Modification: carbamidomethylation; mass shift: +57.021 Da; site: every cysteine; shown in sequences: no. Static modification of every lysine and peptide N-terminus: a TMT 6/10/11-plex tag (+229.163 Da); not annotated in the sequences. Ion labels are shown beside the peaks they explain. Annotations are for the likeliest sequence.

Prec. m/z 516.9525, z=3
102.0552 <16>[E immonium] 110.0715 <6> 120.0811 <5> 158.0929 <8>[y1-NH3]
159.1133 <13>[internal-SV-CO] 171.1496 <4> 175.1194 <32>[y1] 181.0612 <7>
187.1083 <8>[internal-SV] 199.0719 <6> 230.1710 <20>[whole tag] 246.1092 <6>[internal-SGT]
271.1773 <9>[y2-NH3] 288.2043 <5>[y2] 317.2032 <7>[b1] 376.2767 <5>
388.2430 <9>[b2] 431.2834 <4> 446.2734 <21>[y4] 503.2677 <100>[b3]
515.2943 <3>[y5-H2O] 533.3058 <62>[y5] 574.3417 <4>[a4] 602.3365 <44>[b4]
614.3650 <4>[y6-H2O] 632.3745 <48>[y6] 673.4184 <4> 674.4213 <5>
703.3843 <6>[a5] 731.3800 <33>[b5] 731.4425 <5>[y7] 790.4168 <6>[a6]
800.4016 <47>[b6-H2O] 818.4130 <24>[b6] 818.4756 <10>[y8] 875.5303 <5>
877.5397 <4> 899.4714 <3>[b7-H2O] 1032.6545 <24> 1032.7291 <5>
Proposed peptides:
#1 SADVESVVSGTLR, probability 99%
Modifications: only the fixed ones | Elemental formula: C62[13C]4H114N17[15N]O24 | Calculated monoisotopic mass: 1547.8358 Da | Precursor error: -0.1 ppm | Matched intensity: 87% | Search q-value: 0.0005 | Source protein: Delta-1-pyrroline-5-carboxylate dehydrogenase, mitochondrial (ALDH4A1, P30038) | Precursor neutral mass: 1547.836 Da | Order not shown by the fragments: G10-T11

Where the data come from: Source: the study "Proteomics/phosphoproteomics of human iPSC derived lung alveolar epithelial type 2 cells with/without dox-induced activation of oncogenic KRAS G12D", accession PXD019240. The sample was prepared from Homo sapiens. Conditions of this sample: strain: iPSC line with NKX2-1 GFP and SFTPC tdTomato reporters; material: iPSC-derived alveolar epithelial type 2 cells; genotype: doxycycline-inducible KRAS G12D in AAVS1; extract: whole proteome; tmt mix: doxycycline vs vehicle. The peptides come from proteins digested with trypsin. Acquired on Q Exactive HF-X. These are deconvoluted peaks, so an ion of higher charge, the precursor included, can appear at its 1+ m/z.